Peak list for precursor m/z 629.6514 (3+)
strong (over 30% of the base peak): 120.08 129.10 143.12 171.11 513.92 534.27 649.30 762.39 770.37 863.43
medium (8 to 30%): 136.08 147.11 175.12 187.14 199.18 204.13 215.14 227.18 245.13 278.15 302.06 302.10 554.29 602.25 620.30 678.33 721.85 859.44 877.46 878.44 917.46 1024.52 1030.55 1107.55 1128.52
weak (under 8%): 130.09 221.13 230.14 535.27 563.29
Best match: IGTAPHGAATFTIDGAQMK [90%]
Modifications: none; Theoretical neutral mass: 1885.9356 Da; Matched intensity: 60%; Bonds covered: 8 of 18; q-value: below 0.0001; Precursor neutral mass: 1885.932 Da
Assigned peaks: 649.30 (y6) | 120.08 (imm(F)) | 534.27 (y5) | 171.11 (b2) | 762.39 (y7) | 143.12 (a2) | 129.10 (y1-H2O) | 863.43 (y8) | 147.11 (y1) | 859.44 (b10-H2O) | 187.14 (internal-TI-CO) | 1107.55 (b12-H2O) | 1024.52 (b11) | 877.46 (b10) | 278.15 (y2) | 215.14 (internal-TI) | 554.29 (b12-H2O²⁺) | 130.09 (y1-NH3) | 563.29 (b12²⁺) | 535.27 (internal-PHGAAT)

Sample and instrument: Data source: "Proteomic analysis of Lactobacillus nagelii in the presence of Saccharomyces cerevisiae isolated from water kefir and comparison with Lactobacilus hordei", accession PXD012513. Cultures TCA-precipitated, acetone washed, urea lysis with glass-bead disruption, DTT reduction, chloroacetamide alkylation, trypsin digestion, C18 desalting; nanoLC C18 120 min gradient on Q Exactive HF, data-dependent HCD, label-free. Sample details: organism: Liquorilactobacillus hordei; strain: TMW 1.1822; material: whole culture cells; treatment: none (single culture); time: 10 hour; medium: water kefir medium. enzyme=trypsin. Mass spectrometer: Q Exactive HF. Fragmentation method: HCD.